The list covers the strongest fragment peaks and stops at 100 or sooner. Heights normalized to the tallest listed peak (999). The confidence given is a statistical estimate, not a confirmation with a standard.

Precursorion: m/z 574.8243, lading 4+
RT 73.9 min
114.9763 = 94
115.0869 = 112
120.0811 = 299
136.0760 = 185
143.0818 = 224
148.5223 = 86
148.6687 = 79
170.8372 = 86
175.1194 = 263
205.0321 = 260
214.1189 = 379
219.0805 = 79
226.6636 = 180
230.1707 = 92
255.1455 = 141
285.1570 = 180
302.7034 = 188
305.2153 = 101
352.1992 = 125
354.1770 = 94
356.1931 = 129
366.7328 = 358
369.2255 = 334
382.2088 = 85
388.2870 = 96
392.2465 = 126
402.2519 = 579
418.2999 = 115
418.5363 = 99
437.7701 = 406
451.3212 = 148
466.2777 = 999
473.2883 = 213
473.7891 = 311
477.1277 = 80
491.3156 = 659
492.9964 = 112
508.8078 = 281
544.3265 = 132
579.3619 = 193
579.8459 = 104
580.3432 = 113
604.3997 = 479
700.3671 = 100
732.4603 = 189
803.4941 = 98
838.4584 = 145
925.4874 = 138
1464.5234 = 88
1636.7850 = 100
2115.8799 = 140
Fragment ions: y4 = 466.2777, b2 = 491.3156, b3 = 604.3997, AAA internal = 214.1189, y3 = 369.2255, y1 = 175.1194, y5 = 579.3619, b4 = 732.4603, AAAA internal = 285.1570, y7 = 838.4584, y2-NH3 = 255.1455, y8 = 925.4874, b1 = 392.2465, y3-NH3 = 352.1992, tag ion = 305.2153, b5 = 803.4941
What it could be:
* [TMTpro]-SVLQAAAAAAAAASMQLPPPR: 0.99
Mods: a TMTpro tag on the N-terminus; Monoisotopic mass: 2295.2694 Da; Mass error: -0.6 ppm; Share of listed intensity explained: 44%; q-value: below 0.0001; From protein: TOX high mobility group box family member 4 (TOX4, O94842); Location: 422-442

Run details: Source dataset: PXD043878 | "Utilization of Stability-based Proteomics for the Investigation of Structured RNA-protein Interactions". The sample was sourced from Homo sapiens. The sample: strain: LNCaP; material: nuclear lysate. For digestion, trypsin was used. MS/MS on Orbitrap Exploris 480, fragmentation by HCD.